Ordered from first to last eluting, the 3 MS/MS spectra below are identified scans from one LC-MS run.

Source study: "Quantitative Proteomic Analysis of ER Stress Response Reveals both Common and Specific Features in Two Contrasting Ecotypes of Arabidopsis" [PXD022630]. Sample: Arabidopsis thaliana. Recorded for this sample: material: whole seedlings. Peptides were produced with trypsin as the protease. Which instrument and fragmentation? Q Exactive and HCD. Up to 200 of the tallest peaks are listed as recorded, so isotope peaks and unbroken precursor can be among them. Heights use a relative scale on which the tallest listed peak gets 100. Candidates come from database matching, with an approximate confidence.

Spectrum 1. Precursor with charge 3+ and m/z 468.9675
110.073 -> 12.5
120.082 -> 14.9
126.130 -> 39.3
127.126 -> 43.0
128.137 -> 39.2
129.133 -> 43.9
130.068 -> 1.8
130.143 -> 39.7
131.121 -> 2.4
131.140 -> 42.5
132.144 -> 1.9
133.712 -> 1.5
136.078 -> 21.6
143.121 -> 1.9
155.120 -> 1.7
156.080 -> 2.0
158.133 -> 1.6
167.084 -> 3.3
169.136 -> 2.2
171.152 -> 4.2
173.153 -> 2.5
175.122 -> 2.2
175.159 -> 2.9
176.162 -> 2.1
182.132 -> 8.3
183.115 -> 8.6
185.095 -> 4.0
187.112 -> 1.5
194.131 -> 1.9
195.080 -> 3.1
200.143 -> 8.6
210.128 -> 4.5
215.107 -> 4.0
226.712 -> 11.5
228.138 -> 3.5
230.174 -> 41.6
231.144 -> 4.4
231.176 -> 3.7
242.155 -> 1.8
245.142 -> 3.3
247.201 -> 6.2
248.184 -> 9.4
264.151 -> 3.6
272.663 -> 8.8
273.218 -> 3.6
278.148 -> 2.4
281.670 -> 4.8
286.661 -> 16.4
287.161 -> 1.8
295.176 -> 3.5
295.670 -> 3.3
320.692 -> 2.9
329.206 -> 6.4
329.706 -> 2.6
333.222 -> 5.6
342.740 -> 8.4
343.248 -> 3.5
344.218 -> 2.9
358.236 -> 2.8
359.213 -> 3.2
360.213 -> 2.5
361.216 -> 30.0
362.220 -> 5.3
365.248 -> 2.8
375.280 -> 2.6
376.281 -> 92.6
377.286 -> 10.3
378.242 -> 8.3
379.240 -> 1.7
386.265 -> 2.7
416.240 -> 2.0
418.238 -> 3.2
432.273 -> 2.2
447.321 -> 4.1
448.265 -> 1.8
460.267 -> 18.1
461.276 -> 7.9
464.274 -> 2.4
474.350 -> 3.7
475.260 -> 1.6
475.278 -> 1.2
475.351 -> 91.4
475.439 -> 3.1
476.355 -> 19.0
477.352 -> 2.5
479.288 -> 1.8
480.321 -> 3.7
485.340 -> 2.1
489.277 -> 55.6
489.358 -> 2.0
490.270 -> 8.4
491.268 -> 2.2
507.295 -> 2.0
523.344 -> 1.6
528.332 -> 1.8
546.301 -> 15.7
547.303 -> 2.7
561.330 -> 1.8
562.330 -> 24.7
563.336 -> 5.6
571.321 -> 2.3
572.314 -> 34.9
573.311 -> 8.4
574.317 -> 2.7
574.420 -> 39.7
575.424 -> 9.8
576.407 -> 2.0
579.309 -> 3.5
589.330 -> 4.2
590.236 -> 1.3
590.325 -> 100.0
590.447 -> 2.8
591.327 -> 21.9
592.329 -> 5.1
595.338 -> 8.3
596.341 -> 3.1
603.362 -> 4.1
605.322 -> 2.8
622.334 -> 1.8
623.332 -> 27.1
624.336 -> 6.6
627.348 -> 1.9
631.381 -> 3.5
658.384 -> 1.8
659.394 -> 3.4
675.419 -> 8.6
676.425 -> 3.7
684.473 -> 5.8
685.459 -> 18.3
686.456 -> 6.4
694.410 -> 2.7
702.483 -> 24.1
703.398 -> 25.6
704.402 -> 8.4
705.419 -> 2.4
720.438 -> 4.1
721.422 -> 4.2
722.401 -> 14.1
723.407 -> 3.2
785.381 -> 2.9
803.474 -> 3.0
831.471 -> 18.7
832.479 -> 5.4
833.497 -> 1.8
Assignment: (+229.16)-MQTIQVVK(+229.16), 99%
PTMs: a TMT 6/10/11-plex tag on the N-terminus and a TMT 6/10/11-plex tag on K8; Theoretical neutral mass: 1403.8576 Da
Annotated peaks: 126.130 (reporter); 127.126 (reporter); 128.137 (reporter); 129.133 (reporter); 130.143 (reporter); 131.140 (reporter); 132.144 (reporter M+1); 200.143 (int. QV-CO); 228.138 (int. QV); 230.174 (intact tag); 231.176 (intact tag M+1); 242.155 (int. IQ); 333.222 (a1); 361.216 (b1); 362.220 (b1 M+1); 376.281 (y1); 377.286 (y1 M+1); 461.276 (a2); 475.351 (y2); 476.355 (y2 M+1); 477.352 (y2 M+2); 489.277 (b2); 562.330 (a3); 563.336 (a3 M+1); 572.314 (b3-H2O); 573.311 (b3-H2O M+1); 574.317 (b3-H2O M+2); 574.420 (y3); 575.424 (y3 M+1); 590.325 (b3); 591.327 (b3 M+1); 592.329 (b3 M+2); 684.473 (y4-H2O); 685.459 (y4-NH3); 686.456 (y4-NH3 M+1); 702.483 (y4); 803.474 (a5); 831.471 (b5); 832.479 (b5 M+1); 833.497 (b5 M+2)

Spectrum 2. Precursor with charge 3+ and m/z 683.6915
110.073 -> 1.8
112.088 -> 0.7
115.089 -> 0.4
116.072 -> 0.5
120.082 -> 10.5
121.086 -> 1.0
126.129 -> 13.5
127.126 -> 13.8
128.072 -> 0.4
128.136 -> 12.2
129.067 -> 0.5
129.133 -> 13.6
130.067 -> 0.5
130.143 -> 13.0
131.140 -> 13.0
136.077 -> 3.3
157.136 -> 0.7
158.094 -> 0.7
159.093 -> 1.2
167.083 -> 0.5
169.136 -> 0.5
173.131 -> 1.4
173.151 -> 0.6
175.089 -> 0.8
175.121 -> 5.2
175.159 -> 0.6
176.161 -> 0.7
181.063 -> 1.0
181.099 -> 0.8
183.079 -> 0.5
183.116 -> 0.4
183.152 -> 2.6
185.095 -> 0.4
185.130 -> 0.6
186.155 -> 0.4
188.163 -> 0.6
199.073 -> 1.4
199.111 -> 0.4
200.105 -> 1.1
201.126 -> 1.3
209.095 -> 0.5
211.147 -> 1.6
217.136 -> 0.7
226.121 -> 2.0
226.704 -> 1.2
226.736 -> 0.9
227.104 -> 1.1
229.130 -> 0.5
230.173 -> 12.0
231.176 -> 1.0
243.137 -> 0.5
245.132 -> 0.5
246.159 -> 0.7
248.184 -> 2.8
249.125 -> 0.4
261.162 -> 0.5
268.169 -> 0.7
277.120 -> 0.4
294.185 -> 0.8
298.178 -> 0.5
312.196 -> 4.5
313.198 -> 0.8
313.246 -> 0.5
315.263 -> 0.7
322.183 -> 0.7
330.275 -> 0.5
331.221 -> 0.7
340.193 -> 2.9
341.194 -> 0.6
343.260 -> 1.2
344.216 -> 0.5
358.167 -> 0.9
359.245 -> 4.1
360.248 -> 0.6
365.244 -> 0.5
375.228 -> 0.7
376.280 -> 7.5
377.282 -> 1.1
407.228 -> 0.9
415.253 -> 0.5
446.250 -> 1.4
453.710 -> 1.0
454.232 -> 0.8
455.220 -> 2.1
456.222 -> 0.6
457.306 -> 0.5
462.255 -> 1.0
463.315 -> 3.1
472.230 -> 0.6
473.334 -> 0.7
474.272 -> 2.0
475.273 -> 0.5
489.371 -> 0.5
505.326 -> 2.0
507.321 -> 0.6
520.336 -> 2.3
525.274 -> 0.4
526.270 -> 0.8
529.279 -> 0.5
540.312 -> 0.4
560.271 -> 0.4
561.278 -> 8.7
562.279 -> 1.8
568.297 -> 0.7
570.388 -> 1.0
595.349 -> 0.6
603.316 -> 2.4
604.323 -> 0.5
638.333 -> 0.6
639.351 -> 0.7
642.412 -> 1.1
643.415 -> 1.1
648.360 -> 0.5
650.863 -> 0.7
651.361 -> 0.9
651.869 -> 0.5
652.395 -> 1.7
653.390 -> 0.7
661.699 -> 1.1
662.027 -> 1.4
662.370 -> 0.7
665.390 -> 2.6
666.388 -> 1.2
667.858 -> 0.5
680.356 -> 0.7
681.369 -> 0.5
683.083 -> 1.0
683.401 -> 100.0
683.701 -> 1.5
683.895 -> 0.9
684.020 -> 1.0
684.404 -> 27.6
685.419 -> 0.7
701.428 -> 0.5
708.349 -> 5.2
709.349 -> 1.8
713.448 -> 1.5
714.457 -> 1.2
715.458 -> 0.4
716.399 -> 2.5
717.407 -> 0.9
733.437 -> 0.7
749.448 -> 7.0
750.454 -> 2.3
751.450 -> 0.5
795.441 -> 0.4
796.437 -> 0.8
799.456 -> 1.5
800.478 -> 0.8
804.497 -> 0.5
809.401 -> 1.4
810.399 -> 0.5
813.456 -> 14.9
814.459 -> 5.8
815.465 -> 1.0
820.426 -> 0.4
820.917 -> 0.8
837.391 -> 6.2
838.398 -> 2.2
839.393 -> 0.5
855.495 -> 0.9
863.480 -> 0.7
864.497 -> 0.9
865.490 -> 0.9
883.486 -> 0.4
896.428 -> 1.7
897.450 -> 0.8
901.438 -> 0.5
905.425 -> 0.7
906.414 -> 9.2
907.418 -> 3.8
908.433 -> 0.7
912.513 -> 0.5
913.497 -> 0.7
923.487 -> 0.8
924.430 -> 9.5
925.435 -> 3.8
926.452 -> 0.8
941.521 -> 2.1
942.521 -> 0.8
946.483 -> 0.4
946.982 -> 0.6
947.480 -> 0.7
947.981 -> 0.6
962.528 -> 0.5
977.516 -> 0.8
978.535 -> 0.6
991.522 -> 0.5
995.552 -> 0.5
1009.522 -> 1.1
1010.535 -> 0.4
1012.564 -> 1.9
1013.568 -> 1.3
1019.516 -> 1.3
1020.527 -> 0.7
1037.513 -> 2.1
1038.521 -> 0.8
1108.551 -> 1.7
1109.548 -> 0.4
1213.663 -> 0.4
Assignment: (+229.16)-TDDFESLAQPLEDIAR, 99%
PTMs: a TMT 6/10/11-plex tag on the N-terminus; Theoretical neutral mass: 2048.0265 Da
Annotated peaks: 112.088 (imm(R-NH3)); 120.082 (imm(F)); 121.086 (imm(F) M+1); 126.129 (reporter); 127.126 (reporter); 128.136 (reporter); 129.133 (reporter); 130.143 (reporter); 131.140 (reporter); 157.136 (int. LA-CO); 158.094 (y1-NH3); 173.131 (int. SL-CO); 175.121 (y1); 183.116 (int. SL-H2O); 183.152 (int. PL-CO); 185.130 (int. LA); 200.105 (int. AQ); 201.126 (int. SL); 211.147 (int. PL); 226.121 (int. QP); 229.130 (y2-NH3); 230.173 (intact tag); 231.176 (intact tag M+1); 243.137 (int. LE); 246.159 (y2); 249.125 (int. FE-CO); 277.120 (int. FE); 322.183 (int. PLE-H2O); 331.221 (b1); 340.193 (int. PLE); 341.194 (int. PLE M+1); 358.167 (int. LED); 359.245 (y3); 360.248 (y3 M+1); 407.228 (y7++); 446.250 (b2); 455.220 (int. PLED); 456.222 (int. PLED M+1); 462.255 (y8-H2O++); 474.272 (y4); 475.273 (y4 M+1); 561.278 (b3); 562.279 (b3 M+1); 568.297 (int. PLEDI); 603.316 (y5); 604.323 (y5 M+1); 639.351 (int. PLEDIA); 680.356 (a4); 681.369 (a4 M+1); 683.701 (p+++); 708.349 (b4); 709.349 (b4 M+1); 716.399 (y6); 717.407 (y6 M+1); 795.441 (y7-H2O); 796.437 (y7-NH3); 809.401 (a5); 810.399 (a5 M+1); 813.456 (y7); 814.459 (y7 M+1); 815.465 (y7 M+2); 837.391 (b5); 838.398 (b5 M+1); 839.393 (b5 M+2); 896.428 (a6); 906.414 (b6-H2O); 907.418 (b6-H2O M+1); 908.433 (b6-H2O M+2); 924.430 (b6); 925.435 (b6 M+1); 926.452 (b6 M+2); 941.521 (y8); 942.521 (y8 M+1); 1009.522 (a7); 1010.535 (a7 M+1); 1012.564 (y9); 1013.568 (y9 M+1); 1037.513 (b7); 1038.521 (b7 M+1); 1108.551 (b8); 1109.548 (b8 M+1)

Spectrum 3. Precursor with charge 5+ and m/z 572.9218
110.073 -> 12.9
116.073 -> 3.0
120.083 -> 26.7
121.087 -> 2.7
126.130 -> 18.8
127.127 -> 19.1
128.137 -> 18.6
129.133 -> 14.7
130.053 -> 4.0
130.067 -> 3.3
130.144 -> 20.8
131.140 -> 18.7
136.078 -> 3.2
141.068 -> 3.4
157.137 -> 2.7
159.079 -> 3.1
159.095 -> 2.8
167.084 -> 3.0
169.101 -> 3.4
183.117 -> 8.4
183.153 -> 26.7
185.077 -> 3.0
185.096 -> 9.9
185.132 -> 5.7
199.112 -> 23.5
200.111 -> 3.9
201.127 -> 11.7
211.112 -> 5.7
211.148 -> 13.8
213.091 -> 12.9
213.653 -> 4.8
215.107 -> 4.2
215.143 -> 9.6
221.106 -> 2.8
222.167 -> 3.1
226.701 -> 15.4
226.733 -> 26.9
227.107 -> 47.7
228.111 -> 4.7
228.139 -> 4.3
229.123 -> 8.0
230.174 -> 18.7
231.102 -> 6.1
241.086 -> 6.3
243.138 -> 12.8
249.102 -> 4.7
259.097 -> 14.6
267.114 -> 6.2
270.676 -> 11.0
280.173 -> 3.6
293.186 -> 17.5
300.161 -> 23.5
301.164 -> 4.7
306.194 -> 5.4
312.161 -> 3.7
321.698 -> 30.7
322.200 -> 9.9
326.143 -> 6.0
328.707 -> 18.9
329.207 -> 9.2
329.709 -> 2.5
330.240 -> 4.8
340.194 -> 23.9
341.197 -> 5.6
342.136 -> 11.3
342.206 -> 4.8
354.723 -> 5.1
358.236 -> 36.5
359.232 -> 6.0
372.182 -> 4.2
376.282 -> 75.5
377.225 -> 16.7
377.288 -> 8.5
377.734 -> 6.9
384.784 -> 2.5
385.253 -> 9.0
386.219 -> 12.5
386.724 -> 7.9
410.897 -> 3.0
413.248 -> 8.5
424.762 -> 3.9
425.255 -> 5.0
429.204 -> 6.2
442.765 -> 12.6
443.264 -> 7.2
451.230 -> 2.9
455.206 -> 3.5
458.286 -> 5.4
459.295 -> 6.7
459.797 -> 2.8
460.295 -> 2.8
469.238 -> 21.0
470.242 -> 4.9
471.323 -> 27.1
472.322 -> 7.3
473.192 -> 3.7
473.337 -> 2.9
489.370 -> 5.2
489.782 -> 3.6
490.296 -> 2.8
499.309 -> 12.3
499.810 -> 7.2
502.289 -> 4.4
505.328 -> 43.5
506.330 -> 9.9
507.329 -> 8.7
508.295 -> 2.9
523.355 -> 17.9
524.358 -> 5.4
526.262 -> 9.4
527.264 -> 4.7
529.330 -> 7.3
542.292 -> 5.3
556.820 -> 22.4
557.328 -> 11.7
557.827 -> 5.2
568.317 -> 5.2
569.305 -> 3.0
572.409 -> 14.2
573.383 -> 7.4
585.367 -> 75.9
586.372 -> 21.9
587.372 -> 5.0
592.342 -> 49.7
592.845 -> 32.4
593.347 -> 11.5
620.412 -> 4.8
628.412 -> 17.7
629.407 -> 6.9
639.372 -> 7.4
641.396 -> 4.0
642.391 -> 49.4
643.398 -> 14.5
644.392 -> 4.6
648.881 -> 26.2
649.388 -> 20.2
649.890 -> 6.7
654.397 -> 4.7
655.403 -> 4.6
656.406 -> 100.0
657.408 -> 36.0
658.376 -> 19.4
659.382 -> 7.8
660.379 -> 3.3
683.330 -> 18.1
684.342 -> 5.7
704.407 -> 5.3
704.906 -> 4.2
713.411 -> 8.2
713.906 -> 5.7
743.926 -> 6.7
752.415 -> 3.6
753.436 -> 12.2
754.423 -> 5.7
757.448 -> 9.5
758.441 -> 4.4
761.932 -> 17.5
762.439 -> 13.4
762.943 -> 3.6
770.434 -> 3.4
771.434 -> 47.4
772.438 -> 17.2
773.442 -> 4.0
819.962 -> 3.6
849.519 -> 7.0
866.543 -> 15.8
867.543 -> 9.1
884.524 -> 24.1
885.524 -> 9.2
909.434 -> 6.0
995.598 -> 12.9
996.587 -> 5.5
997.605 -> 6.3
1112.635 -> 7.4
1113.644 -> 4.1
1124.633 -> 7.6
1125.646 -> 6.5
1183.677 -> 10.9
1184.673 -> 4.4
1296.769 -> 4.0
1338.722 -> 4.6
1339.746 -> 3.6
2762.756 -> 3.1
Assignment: (+229.16)-QLNAPLEEVDPEIADIIEHEK(+229.16), 99%
PTMs: a TMT 6/10/11-plex tag on the N-terminus and a TMT 6/10/11-plex tag on K21; Theoretical neutral mass: 2859.5271 Da
Annotated peaks: 110.073 (imm(H)); 126.130 (reporter); 127.127 (reporter); 128.137 (reporter); 129.133 (reporter); 130.144 (reporter); 131.140 (reporter); 157.137 (int. IA-CO); 169.101 (int. AP); 183.153 (int. PL-CO); 185.096 (int. DP-CO); 185.132 (int. IA); 199.112 (int. PE-CO); 200.111 (int. PE-CO M+1); 201.127 (int. EV-CO); 211.112 (int. EV-H2O); 211.148 (int. PL); 213.091 (int. DP); 215.107 (int. VD); 215.143 (int. LE-CO); 227.107 (int. PE); 228.111 (int. PE M+1); 228.139 (int. LN); 229.123 (int. EV); 230.174 (intact tag); 231.102 (int. EE-CO); 241.086 (int. EE-H2O); 243.138 (int. LE); 249.102 (int. EH-H2O); 259.097 (int. EE); 267.114 (int. EH); 300.161 (int. IAD); 301.164 (int. IAD M+1); 312.161 (int. VDP); 321.698 (y3++); 322.200 (y3++ M+1); 330.240 (a1); 340.194 (int. PLE); 341.197 (int. PLE M+1); 342.136 (int. DPE); 342.206 (int. DII); 358.236 (b1); 359.232 (b1 M+1); 372.182 (int. LEE); 376.282 (y1); 377.288 (y1 M+1); 386.219 (y4++); 386.724 (y4++ M+1); 413.248 (int. IADI); 429.204 (int. EIAD); 442.765 (y5++); 443.264 (y5++ M+1); 469.238 (int. PLEE); 470.242 (int. PLEE M+1); 471.323 (b2); 472.322 (b2 M+1); 473.192 (int. EEVD); 490.296 (y6-H2O++); 499.309 (y6++); 499.810 (y6++ M+1); 505.328 (y2); 506.330 (y2 M+1); 508.295 (y11+++); 526.262 (int. PEIAD); 527.264 (int. PEIAD M+1); 556.820 (y7++); 557.328 (y7++ M+1); 557.827 (y7++ M+2); 568.317 (int. PLEEV); 585.367 (b3); 586.372 (b3 M+1); 587.372 (b3 M+2); 592.342 (y8++); 592.845 (y8++ M+1); 593.347 (y8++ M+2); 628.412 (a4); 629.407 (a4 M+1); 639.372 (b4-NH3); 642.391 (y3); 643.398 (y3 M+1); 644.392 (y3 M+2); 648.881 (y9++); 649.388 (y9++ M+1); 649.890 (y9++ M+2); 656.406 (b4); 657.408 (b4 M+1); 683.330 (int. PLEEVD); 684.342 (int. PLEEVD M+1); 704.407 (y10-H2O++); 704.906 (y10-H2O++ M+1); 713.411 (y10++); 713.906 (y10++ M+1); 761.932 (y11++); 762.439 (y11++ M+1); 762.943 (y11++ M+2); 771.434 (y4); 772.438 (y4 M+1); 773.442 (y4 M+2); 849.519 (b6-NH3); 866.543 (b6); 867.543 (b6 M+1); 884.524 (y5); 885.524 (y5 M+1); 995.598 (b7); 996.587 (b7 M+1); 997.605 (y6); 1112.635 (y7); 1113.644 (y7 M+1); 1124.633 (b8); 1125.646 (b8 M+1); 1183.677 (y8); 1184.673 (y8 M+1); 1296.769 (y9); 1338.722 (b10); 1339.746 (b10 M+1)